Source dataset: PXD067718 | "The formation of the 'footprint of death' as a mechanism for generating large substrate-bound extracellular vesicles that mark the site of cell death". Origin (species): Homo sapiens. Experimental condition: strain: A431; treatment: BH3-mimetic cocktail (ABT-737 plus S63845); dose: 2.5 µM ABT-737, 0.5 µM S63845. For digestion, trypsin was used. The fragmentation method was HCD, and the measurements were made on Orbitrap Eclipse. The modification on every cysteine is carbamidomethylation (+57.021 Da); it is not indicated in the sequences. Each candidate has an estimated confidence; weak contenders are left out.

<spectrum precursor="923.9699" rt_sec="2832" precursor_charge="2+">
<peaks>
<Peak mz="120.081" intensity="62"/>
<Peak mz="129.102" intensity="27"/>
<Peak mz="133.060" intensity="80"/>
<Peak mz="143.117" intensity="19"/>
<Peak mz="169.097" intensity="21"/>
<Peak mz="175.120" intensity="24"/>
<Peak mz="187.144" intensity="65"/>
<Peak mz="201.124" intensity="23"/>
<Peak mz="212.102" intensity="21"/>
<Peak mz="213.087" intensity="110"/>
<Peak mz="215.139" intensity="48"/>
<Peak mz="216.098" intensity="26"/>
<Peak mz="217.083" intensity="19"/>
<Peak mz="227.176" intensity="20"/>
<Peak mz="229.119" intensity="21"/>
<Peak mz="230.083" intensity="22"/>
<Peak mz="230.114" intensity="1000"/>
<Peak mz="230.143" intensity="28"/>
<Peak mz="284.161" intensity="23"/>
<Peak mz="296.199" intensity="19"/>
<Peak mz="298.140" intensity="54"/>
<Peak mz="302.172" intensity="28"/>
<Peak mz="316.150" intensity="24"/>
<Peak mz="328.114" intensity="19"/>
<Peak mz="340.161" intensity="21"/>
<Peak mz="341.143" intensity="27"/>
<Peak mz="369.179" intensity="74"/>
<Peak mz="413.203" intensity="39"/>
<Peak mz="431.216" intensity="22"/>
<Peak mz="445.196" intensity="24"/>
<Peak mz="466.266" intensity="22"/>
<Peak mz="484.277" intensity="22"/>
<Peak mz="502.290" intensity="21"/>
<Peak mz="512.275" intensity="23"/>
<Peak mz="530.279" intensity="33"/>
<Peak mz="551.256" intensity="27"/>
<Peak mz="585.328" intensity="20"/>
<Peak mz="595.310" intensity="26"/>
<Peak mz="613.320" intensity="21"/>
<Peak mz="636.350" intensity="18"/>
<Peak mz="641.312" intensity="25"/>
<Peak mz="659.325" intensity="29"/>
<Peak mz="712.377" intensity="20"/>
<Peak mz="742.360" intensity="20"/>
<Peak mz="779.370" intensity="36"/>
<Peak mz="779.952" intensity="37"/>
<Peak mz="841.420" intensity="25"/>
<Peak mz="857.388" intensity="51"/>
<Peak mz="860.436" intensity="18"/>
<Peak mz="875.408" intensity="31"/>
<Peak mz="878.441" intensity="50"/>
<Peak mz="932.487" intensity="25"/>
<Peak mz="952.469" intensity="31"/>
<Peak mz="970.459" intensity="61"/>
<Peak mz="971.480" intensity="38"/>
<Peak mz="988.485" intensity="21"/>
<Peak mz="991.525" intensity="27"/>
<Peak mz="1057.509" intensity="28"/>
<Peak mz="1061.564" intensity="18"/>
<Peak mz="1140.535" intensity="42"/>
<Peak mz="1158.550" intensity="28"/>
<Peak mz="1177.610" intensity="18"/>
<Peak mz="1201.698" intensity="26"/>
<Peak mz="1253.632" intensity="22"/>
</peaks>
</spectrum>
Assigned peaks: {"230.11": "y2", "213.09": "y2-NH3", "133.06": "y1", "187.14": "a2", "970.46": "b9-H2O", "298.14": "int SEV-H2O", "857.39": "b8-H2O", "215.14": "b2", "413.20": "b4-H2O", "530.28": "b5", "875.41": "b8", "659.33": "b6", "302.17": "b3", "1057.51": "b10-H2O", "1158.55": "b11-H2O", "341.14": "y3-NH3", "216.10": "int SQ", "641.31": "b6-H2O", "316.15": "int SEV", "445.20": "y4", "512.28": "b5-H2O", "201.12": "int LS", "284.16": "b3-H2O", "431.22": "b4", "229.12": "int EV", "340.16": "y3-H2O", "502.29": "a5", "988.49": "b9", "212.10": "y2-H2O", "227.18": "int LI", "217.08": "int SE"}
Best candidate: TLSEVEESISTLISQPN (confidence 0.99)
PTMs: none
Chemical formula: C78H131N19O32
Calculated mass: 1845.9208 Da
Precursor error: +2.4 ppm
Intensity explained: 69%
Bonds covered: 10 of 16
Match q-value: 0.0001
Protein match: COMM domain-containing protein 1 (COMMD1, Q8N668)
Taxon: Homo sapiens